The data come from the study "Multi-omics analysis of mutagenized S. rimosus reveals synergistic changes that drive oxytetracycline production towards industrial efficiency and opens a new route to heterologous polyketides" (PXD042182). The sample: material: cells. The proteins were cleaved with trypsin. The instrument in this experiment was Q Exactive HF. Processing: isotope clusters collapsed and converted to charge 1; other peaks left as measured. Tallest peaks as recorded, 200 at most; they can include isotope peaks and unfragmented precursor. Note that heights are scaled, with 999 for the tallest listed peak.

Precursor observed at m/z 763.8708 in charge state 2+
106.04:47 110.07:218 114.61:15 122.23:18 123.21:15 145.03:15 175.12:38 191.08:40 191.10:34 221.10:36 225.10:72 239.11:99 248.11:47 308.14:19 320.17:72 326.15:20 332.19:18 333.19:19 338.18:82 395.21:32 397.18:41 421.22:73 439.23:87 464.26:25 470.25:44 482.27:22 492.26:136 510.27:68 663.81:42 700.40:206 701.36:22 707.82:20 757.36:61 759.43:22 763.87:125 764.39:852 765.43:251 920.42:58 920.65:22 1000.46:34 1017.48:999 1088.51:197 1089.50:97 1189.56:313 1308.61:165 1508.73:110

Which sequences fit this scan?
ISHTAPYGTEHASR
Match confidence: 99%

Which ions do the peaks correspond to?
175.12 y1 +R; 333.19 y3 +AS; 470.25 y4 +H; 757.36 y7 +GTE; 920.42 y8 +Y; 1017.48 y9 +P; 1088.51 y10 +A; 1189.56 y11 +T; 663.81 y12(2+) +H; 338.18 b3 +ISH; 439.23 b4 +T; 510.27 b5 +A; 1000.46 y9-NH3; 1308.61 y12-H2O; 320.17 b3-H2O; 421.22 b4-H2O; 492.26 b5-H2O; 482.27 a5; 763.87 precursor(2+); 221.10 int. HT-H2O; 225.10 int. SH; 239.11 int. HT; 308.14 int. SHT-H2O; 326.15 int. SHT; 397.18 int. SHTA; 110.07 H immonium

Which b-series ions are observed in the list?
b3, b4 and b5.